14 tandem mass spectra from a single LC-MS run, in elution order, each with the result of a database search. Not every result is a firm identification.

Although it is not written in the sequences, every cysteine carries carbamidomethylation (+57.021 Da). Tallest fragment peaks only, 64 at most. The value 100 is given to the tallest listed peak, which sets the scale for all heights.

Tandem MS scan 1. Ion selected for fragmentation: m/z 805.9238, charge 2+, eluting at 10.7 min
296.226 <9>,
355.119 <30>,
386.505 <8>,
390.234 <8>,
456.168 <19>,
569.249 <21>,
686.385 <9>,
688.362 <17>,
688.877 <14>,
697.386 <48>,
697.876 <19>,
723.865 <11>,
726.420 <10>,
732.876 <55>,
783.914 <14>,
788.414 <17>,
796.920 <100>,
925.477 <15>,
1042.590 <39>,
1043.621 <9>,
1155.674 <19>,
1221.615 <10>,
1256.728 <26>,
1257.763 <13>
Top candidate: CGHTITVRPAGATAAK, probability 90%
Bond coverage: 7 of 15; From protein: Adventurous gliding motility protein AgmX (agmX, Q1D2V2); Order not shown by the fragments: C1-G2, T6-R8, P9-A12, T13-A15
What each peak is: 796.920 -> p-H2O 2+, 732.876 -> b15 2+, 697.386 -> y14 2+, 1042.590 -> y11, 355.119 -> b3, 1256.728 -> y13, 569.249 -> b5, 1155.674 -> y12, 456.168 -> b4, 688.362 -> b14-H2O 2+, 925.477 -> b8, 688.877 -> y14-NH3 2+, 723.865 -> b15-H2O 2+, 1221.615 -> b12, 686.385 -> y8, 390.234 -> y4

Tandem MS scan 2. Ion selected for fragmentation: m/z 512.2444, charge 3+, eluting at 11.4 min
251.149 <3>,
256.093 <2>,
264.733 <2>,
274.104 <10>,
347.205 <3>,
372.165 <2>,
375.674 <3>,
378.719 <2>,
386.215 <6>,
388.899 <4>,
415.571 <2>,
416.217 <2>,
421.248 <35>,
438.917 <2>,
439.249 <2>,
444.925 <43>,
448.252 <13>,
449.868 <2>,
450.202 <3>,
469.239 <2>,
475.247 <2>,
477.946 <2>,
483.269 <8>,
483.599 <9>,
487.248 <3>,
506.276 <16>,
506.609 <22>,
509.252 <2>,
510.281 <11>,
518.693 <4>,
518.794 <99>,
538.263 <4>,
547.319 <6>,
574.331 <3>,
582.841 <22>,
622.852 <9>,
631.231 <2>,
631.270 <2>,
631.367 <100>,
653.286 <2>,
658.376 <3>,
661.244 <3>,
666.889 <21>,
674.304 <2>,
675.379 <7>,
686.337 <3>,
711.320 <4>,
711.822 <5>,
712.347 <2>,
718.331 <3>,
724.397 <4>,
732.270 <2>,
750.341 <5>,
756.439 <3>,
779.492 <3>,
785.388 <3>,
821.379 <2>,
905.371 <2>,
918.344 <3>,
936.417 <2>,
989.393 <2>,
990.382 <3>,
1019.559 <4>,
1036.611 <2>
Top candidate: LGQGDKDAPDYEAR, probability 90%
Bond coverage: 6 of 13; From protein: Acyl-CoA dehydrogenase (MXAN_5616, Q1D0R8); Order not shown by the fragments: G2-K6, Y11-R14
What each peak is: 750.341 -> y6, 711.822 -> y13 2+ M+1, 538.263 -> y4, 711.320 -> y13 2+, 375.674 -> y6 2+, 785.388 -> b8, 653.286 -> y5, 936.417 -> y8, 821.379 -> y7

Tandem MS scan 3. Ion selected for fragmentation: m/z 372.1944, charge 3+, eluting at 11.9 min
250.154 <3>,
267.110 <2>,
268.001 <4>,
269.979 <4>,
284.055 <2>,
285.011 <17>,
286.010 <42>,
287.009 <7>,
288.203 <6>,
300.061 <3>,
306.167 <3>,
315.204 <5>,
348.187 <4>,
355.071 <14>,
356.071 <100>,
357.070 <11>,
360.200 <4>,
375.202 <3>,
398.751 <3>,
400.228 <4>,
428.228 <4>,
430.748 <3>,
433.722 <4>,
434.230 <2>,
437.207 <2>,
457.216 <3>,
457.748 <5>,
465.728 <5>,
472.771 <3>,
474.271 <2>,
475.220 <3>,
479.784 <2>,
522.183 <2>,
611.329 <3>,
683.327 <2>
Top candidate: ALM[Oxidation]ATHGELR, probability 90%
Bond coverage: 4 of 9; From protein: Long-chain-fatty-acid CoA ligase (MXAN_1528, Q1DC43); Order not shown by the fragments: A1-L2, M3-T5, G7-E8, L9-R10
What each peak is: 288.203 -> y2, 465.728 -> y8 2+, 611.329 -> y5, 306.167 -> y5 2+, 457.216 -> y8-NH3 2+, 474.271 -> y4

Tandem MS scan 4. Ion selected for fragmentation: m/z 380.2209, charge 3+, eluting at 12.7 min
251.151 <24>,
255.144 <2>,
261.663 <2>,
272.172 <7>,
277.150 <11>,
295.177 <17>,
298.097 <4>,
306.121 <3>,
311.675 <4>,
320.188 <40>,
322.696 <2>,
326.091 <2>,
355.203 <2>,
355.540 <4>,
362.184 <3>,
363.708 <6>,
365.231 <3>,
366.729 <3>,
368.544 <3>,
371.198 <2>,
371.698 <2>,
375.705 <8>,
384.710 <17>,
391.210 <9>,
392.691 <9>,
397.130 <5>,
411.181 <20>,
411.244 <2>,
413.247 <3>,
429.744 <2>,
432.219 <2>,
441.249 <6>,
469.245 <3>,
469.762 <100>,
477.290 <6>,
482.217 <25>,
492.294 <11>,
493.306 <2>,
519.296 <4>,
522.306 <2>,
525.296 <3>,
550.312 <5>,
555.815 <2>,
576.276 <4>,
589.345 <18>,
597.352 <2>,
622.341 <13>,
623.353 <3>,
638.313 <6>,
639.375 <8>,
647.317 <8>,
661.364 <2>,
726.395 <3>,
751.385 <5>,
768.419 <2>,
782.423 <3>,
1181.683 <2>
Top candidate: GQKVHPIGFR, probability 90%
Bond coverage: 4 of 9; From protein: Small ribosomal subunit protein uS3 (rpsC, Q1D769); Order not shown by the fragments: G1-Q2, K3-V4, I7-R10
What each peak is: 589.345 -> y5, 295.177 -> y5 2+, 492.294 -> y4, 477.290 -> y8 2+, 363.708 -> y6 2+, 550.312 -> b5, 413.247 -> b4, 362.184 -> y3-NH3, 726.395 -> y6

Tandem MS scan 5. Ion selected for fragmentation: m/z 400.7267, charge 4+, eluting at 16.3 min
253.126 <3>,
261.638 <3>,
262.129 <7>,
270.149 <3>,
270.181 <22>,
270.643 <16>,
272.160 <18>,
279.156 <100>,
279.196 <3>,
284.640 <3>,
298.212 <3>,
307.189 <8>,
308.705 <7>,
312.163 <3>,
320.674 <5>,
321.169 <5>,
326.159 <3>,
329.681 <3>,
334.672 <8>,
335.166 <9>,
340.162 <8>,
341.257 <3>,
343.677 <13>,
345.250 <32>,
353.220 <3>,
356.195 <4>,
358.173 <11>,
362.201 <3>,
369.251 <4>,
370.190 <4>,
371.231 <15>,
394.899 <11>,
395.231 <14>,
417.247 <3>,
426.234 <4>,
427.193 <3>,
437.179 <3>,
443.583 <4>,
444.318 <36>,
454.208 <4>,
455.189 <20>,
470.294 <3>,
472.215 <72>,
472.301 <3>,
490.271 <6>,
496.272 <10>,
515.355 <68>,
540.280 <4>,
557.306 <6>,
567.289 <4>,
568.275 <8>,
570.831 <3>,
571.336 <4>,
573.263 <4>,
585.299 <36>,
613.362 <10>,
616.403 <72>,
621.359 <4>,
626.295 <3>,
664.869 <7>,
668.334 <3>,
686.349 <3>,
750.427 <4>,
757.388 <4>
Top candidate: IGTSTYKVHPVLER, probability 90%
Bond coverage: 8 of 13; From protein: Citrate synthase (gltA, Q1D6L0); Order not shown by the fragments: G2-T3, Y6-V8, L12-R14
What each peak is: 272.160 -> b3, 496.272 -> y13 3+, 613.362 -> y5, 307.189 -> y5 2+, 664.869 -> y11 2+, 621.359 -> y10 2+, 571.336 -> y9 2+ M+1, 443.583 -> y11 3+, 750.427 -> y6, 417.247 -> y3, 570.831 -> y9 2+, 362.201 -> b10 3+
Further peaks fit a co-eluting peptide: GGKDNITAVVVK, 3+, precursor 400.90. Ions: 345.250 -> y3, 358.173 -> b4, 444.318 -> y4, 472.215 -> b5, 515.355 -> y5, 585.299 -> b6, 616.403 -> y6, 686.349 -> b7, 757.388 -> b8

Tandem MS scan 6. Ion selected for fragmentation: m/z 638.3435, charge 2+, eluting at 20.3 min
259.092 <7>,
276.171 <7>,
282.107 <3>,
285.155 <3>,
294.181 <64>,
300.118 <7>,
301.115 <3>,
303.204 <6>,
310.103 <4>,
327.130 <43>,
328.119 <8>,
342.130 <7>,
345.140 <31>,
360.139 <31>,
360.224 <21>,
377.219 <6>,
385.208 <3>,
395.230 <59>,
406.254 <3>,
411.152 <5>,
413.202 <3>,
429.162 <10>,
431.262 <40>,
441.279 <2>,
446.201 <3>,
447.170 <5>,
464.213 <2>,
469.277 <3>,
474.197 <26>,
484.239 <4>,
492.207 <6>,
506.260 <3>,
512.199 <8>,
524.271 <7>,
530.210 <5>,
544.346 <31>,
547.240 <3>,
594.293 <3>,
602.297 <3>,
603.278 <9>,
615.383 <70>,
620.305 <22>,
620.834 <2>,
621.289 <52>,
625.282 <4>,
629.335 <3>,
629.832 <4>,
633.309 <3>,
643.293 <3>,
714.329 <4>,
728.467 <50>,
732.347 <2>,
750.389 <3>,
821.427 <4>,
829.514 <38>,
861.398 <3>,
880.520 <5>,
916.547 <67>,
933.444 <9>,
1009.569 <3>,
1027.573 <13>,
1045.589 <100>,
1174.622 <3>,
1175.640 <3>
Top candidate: TEESTLAIAGGVK, probability 99%
Bond coverage: 10 of 12; From protein: Polyketide synthase type I (MXAN_4300, Q1D4E8); Order not shown by the fragments: G11-K13
What each peak is: 1045.589 -> y11, 615.383 -> y7, 916.547 -> y10, 728.467 -> y8, 431.262 -> y5, 829.514 -> y9, 544.346 -> y6, 360.139 -> b3, 360.224 -> y4, 1027.573 -> y11-H2O, 429.162 -> b4-H2O, 342.130 -> b3-H2O, 259.092 -> int. EE, 303.204 -> y3, 447.170 -> b4, 530.210 -> b5-H2O, 629.832 -> p-NH3 2+, 714.329 -> b7-H2O, 643.293 -> b6-H2O, 629.335 -> p-H2O 2+, 285.155 -> int. AGGV, 1174.622 -> y12, 406.254 -> y9-H2O 2+, 732.347 -> b7

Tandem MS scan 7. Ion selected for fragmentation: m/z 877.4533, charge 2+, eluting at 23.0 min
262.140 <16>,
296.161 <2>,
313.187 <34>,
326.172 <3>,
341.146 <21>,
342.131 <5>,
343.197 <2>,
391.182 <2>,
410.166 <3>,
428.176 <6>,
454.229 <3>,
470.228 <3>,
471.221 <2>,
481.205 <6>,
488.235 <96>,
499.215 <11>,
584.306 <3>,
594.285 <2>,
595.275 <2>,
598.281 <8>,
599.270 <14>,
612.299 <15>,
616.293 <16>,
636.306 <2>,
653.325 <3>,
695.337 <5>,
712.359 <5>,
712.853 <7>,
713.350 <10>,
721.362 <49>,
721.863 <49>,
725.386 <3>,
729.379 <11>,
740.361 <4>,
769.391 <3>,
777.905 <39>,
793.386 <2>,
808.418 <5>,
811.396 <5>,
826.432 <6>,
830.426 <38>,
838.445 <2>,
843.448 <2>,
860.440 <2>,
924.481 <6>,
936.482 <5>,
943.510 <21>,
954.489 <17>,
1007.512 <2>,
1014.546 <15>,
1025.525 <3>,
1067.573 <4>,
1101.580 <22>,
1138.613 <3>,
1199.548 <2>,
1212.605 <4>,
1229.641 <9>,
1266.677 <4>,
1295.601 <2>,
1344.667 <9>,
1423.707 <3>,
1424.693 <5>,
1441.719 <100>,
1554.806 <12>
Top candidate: AQLPDQSAITLQPEDK, probability 99%
Bond coverage: 13 of 15; From protein: Biopolymer transport protein, ExbD/TolR family (MXAN_6861, Q1CX95); Order not shown by the fragments: A1-Q2, D15-K16
What each peak is: 1441.719 -> y13, 488.235 -> y4, 721.863 -> y13 2+ M+1, 721.362 -> y13 2+, 777.905 -> y14 2+, 830.426 -> y7, 313.187 -> b3, 1101.580 -> y10, 943.510 -> y8, 341.146 -> int. PDQ, 616.293 -> y5, 262.140 -> y2, 1014.546 -> y9, 612.299 -> int. PDQSAI, 599.270 -> y5-NH3, 1554.806 -> y14, 499.215 -> int. PDQSA, 729.379 -> y6, 713.350 -> y13-NH3 2+ M+1, 1344.667 -> y12, 1229.641 -> y11, 598.281 -> y5-H2O, 712.853 -> y13-NH3 2+, 428.176 -> int. PDQS, 924.481 -> b9, 342.131 -> int. PED, 1424.693 -> y13-NH3, 811.396 -> b8, 712.359 -> y6-NH3, 1266.677 -> b12, 1212.605 -> y11-NH3, 740.361 -> b7, 653.325 -> b6, 470.228 -> y4-H2O, 1138.613 -> b11, 454.229 -> int. QLPD, 1423.707 -> y13-H2O, 326.172 -> int. LPD, 1025.525 -> b10, 769.391 -> y14-NH3 2+, 1007.512 -> b10-H2O, 296.161 -> b3-NH3, 343.197 -> int. TLQ, 636.306 -> b6-NH3, 391.182 -> y3, 793.386 -> b8-H2O

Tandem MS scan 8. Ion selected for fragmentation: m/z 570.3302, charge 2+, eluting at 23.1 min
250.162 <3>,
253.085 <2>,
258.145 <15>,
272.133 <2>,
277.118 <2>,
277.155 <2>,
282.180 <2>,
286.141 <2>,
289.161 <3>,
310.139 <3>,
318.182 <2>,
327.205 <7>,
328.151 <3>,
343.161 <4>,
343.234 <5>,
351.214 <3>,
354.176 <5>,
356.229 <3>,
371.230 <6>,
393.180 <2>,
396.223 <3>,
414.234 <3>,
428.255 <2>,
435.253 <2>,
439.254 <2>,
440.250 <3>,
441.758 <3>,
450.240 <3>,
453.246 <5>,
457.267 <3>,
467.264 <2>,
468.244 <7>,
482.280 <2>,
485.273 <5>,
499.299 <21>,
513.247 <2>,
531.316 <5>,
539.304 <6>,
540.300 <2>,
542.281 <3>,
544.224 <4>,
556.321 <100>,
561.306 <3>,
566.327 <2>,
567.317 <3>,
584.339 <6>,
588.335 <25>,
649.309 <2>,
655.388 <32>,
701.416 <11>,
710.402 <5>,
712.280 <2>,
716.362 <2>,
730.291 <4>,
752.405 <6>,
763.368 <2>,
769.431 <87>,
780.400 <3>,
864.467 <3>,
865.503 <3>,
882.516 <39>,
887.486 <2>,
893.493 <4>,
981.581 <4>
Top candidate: ASVINVGPLNR, probability 99%
Bond coverage: 7 of 10; From protein: Methyltransferase type 12 domain-containing protein (MXAN_4620, Q1D3I5); Order not shown by the fragments: A1-S2, P8-L9, N10-R11
What each peak is: 556.321 -> y5, 769.431 -> y7, 882.516 -> y8, 655.388 -> y6, 499.299 -> y4, 258.145 -> b3, 468.244 -> b5-NH3, 327.205 -> int. VIN, 371.230 -> b4, 584.339 -> b6, 752.405 -> y7-NH3, 343.234 -> a4, 485.273 -> b5, 981.581 -> y9, 567.317 -> b6-NH3, 414.234 -> int. SVIN, 289.161 -> y2, 441.758 -> y8 2+, 467.264 -> b5-H2O, 566.327 -> b6-H2O, 272.133 -> y2-NH3

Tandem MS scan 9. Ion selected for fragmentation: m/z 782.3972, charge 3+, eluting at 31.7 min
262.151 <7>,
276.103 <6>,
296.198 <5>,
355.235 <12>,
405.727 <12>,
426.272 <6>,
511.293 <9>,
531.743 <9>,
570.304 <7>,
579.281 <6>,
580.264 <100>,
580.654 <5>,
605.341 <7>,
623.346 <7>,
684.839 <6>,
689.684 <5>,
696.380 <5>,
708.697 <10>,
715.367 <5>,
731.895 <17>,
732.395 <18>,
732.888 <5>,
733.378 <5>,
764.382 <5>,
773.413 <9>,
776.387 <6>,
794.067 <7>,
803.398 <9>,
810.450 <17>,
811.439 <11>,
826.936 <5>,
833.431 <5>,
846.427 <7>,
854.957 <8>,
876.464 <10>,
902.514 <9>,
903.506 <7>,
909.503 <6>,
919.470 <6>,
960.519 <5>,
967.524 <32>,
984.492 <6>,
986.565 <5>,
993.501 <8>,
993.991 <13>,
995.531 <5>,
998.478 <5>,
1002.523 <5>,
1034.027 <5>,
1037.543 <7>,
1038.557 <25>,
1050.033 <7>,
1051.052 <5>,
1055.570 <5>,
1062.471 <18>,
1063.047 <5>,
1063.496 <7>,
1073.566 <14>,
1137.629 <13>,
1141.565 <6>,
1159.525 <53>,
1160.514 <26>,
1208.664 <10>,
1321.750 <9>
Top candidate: ASAVTVLMTQALPPSAETDAESR, probability 90%
Bond coverage: 5 of 22; From protein: Type III secretion apparatus lipoprotein, YscJ/HrcJ family (MXAN_2439, Q1D9L4); Order not shown by the fragments: A1-Q10, P14-E21, S22-R23
What each peak is: 580.264 -> y11 2+, 1159.525 -> y11, 1062.471 -> y10, 1073.566 -> b11, 511.293 -> b6-H2O, 531.743 -> y10 2+, 262.151 -> y2, 776.387 -> p-H2O 3+, 1002.523 -> b10
Further peaks fit a co-eluting peptide: LQLAVAPALDVEAPR, 2+, precursor 781.95. Ions: 355.235 -> b3, 426.272 -> b4, 967.524 -> y9, 1038.557 -> y10, 1137.629 -> y11, 1208.664 -> y12, 1321.750 -> y13

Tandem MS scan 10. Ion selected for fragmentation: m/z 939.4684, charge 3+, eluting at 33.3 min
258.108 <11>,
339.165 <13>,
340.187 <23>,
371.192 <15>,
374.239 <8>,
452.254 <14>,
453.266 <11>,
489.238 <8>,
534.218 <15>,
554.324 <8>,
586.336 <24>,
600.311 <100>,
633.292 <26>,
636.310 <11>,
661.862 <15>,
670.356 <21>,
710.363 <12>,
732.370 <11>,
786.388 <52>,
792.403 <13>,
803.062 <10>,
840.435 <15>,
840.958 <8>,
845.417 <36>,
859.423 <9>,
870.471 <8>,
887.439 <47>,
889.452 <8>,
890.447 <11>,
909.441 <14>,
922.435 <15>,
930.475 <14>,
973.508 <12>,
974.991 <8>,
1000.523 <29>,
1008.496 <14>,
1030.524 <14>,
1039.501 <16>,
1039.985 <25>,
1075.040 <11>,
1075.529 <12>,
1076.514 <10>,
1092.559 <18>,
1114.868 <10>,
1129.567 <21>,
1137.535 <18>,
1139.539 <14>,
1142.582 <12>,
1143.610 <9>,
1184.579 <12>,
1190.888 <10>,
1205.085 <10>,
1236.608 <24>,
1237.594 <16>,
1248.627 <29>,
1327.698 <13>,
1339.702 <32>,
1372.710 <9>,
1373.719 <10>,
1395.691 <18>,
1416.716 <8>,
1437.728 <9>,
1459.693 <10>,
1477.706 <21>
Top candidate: AFEGEVPFKGEAGGTPLELTWPAAEGR, probability 90%
Bond coverage: 8 of 26; From protein: OmpA family protein (MXAN_4722, Q1D389); Order not shown by the fragments: A1-E5, P7-T15, P16-L17, P22-R27
What each peak is: 600.311 -> y6, 786.388 -> y7, 887.439 -> y8, 1339.702 -> y12, 1000.523 -> y9, 633.292 -> b6, 340.187 -> int. PLE, 1129.567 -> y10, 1477.706 -> b15, 670.356 -> y12 2+, 1092.559 -> y21 2+, 534.218 -> b5, 1184.579 -> b23-NH3 2+, 258.108 -> int. GEA, 1459.693 -> b15-H2O

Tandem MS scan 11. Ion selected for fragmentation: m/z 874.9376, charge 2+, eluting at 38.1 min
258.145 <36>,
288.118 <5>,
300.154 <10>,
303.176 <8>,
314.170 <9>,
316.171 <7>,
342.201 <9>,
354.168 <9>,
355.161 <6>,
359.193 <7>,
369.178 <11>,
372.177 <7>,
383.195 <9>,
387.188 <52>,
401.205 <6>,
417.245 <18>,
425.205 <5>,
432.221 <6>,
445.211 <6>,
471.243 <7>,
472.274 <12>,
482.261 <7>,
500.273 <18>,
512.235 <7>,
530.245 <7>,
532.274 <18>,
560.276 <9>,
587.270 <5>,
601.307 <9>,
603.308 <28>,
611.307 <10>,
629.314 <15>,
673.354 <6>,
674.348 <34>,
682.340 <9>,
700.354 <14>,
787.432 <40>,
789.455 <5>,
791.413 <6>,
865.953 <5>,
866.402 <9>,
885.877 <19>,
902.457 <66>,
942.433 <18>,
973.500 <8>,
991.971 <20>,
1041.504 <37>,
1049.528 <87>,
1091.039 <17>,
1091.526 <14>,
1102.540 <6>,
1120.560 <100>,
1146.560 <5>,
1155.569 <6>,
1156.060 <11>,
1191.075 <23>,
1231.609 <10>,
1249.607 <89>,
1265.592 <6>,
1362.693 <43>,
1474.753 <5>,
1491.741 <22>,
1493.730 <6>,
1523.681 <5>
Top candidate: SAVELEAFDLAADLER, probability 99%
Bond coverage: 11 of 15; From protein: Hsp33 family protein (MXAN_1073, Q1DDE0); Order not shown by the fragments: S1-V3, L14-R16
What each peak is: 1120.560 -> y10, 1249.607 -> y11, 1049.528 -> y9, 902.457 -> y8, 387.188 -> b4, 1362.693 -> y12, 787.432 -> y7, 258.145 -> b3, 674.348 -> y6, 603.308 -> y5, 1491.741 -> y13, 417.245 -> y3, 500.273 -> b5, 532.274 -> y4, 629.314 -> b6, 700.354 -> b7, 472.274 -> a5, 369.178 -> b4-H2O, 300.154 -> int. AVE, 1231.609 -> y11-H2O, 611.307 -> b6-H2O, 342.201 -> int. VEL, 314.170 -> int. LEA, 682.340 -> b7-H2O, 354.168 -> int. ELE-H2O, 372.177 -> int. ELE, 482.261 -> b5-H2O, 471.243 -> int. VELE, 359.193 -> a4, 1146.560 -> b11

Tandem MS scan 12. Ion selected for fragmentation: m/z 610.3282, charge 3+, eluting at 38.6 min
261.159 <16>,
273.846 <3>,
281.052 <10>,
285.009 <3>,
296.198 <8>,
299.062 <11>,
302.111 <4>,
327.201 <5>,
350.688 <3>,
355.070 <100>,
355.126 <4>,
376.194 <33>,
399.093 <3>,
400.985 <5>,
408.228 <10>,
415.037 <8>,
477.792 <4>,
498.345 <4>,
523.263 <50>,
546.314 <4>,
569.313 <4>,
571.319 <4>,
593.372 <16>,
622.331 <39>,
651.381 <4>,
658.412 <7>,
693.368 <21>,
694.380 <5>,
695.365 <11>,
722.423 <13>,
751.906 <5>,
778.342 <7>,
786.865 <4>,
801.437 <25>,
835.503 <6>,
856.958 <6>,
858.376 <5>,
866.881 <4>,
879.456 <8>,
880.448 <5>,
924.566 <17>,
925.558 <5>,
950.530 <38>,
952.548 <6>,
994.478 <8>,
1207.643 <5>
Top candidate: VPQVGVAAIDWAVFGSGR, probability 90%
Bond coverage: 8 of 17; From protein: Non-ribosomal peptide synthase/polyketide synthase (MXAN_4299, Q1D4E9); Order not shown by the fragments: V1-A7, G15-R18
What each peak is: 523.263 -> y5, 622.331 -> y6, 950.530 -> b10, 376.194 -> y4, 693.368 -> y7, 722.423 -> b8, 994.478 -> y9, 879.456 -> y8, 835.503 -> b9, 327.201 -> int. VGVA, 1207.643 -> b12, 302.111 -> int. DW, 651.381 -> b7

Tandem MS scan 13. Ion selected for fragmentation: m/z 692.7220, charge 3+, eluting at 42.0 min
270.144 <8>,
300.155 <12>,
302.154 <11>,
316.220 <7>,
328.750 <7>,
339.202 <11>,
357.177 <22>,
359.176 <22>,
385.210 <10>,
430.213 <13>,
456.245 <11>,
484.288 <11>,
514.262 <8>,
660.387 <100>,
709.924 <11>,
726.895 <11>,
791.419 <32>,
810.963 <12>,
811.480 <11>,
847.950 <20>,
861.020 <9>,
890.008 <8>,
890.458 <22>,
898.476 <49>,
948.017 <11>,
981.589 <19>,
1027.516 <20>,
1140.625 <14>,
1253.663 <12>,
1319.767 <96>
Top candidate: DLAGVMAVPQLVEIGVHSLK, probability 90%
Bond coverage: 6 of 19; From protein: Peptidase, U32 family (MXAN_5839, Q1D047); Order not shown by the fragments: D1-A3, M6-A7, P9-V16, H17-K20
What each peak is: 660.387 -> y12 2+, 1319.767 -> y12, 357.177 -> b4, 359.176 -> int. AGVM, 300.155 -> b3, 810.963 -> y15 2+, 709.924 -> y13 2+, 302.154 -> int. VMA, 456.245 -> b5, 484.288 -> y4, 339.202 -> int. PQL

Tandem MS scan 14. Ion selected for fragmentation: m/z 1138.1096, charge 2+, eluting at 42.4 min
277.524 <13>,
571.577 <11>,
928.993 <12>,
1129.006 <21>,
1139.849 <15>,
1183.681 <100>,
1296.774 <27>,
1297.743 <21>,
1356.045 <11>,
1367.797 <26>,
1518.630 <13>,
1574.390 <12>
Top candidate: YIAM[Oxidation]AGGEVALPAEAPVFALLR, probability 60%; something unlisted, probability 40%
What each peak is: 1183.681 -> y11, 1296.774 -> y12, 1367.797 -> y13

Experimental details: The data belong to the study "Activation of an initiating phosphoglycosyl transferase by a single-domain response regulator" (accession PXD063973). Biological source: Myxococcus xanthus DK 1622. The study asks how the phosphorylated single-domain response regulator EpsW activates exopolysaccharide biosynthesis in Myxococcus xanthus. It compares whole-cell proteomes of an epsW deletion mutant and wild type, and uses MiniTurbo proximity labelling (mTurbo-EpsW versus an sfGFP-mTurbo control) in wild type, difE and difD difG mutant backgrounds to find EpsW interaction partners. Digestion protease: trypsin. Spectra were recorded on Orbitrap Exploris 480 using HCD fragmentation.